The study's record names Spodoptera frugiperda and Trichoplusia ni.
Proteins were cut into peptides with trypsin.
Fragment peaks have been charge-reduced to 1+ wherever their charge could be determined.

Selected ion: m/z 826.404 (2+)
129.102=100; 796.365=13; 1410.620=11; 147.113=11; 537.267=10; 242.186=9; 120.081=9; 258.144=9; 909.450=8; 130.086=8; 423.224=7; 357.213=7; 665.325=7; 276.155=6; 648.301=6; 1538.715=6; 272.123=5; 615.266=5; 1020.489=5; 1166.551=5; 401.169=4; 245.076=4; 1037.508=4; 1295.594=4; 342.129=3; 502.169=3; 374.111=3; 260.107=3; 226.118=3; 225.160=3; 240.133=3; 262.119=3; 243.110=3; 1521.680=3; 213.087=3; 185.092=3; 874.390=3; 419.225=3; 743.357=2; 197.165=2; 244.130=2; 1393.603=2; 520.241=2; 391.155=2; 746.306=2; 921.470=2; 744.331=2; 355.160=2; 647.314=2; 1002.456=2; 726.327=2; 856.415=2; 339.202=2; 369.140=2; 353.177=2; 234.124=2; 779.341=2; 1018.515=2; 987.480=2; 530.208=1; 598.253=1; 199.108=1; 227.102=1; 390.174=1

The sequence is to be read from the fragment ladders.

Taking the precursor at m/z 826.404 with its charge of 2+, we get a neutral mass of 1650.793 Da.

Here is the y series, read from the C-terminus and starting from water plus a proton (19.018):
y1 147.113: +128.095 = K
y2 276.155: +129.042 = E
y3 423.224: +147.069 = F
y4 537.267: +114.043 = N
y5 665.325: +128.058 = Q
y6 796.365: +131.040 = M
y7 909.450: +113.085 = L/I
y8 1037.508: +128.058 = Q
y9 1166.551: +129.043 = E
y10 1295.594: +129.043 = E
y11 1410.620: +115.026 = D
y12 1538.715: +128.095 = K
End of the y ladder to MH+: 113.09 = L/I

b ladder as read from the N-terminus, with a proton (1.007) as the base:
b2 242.186: +241.179 = a gap that may be K + L/I (this step gives no order)
b3 357.213: +115.027 = D
b ion 743.357: +386.144 = unidentified residues
b ion 987.480: +244.123 = a gap that may be F + P, or L/I + M (this step gives no order)

Answer: the peptide is LKDEEQLMQNFEK, with calculated mass 1650.792 Da. The mass differences alone cannot distinguish L from I.

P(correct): 0.99
Fragment matches: 129.10 [y1-H2O] | 796.37 [y6] | 1410.62 [y11] | 147.11 [y1] | 537.27 [y4] | 242.19 [b2] | 120.08 [immonium F] | 258.14 [y2-H2O] | 909.45 [y7] | 130.09 [y1-NH3] | 423.22 [y3] | 357.21 [b3] | 665.33 [y5] | 276.16 [y2] | 648.30 [y10^2] | 1538.72 [y12] | 1020.49 [y8-NH3] | 1166.55 [y9] | 245.08 [int(DE)] | 1037.51 [y8] | 1295.59 [y10] | 260.11 [int(MQ)] | 225.16 [b2-NH3] | 262.12 [int(NF)] | 243.11 [int(QN)] | 1521.68 [y12-NH3] | 743.36 [b6] | 244.13 [int(KD)] | 1393.60 [y11-NH3] | 520.24 [y4-NH3] | 647.31 [y5-H2O] | 726.33 [b6-NH3] | 339.20 [b3-H2O] | 234.12 [int(NF-CO)] | 779.34 [y6-NH3] | 987.48 [b8] | 390.17 [y6-NH3^2]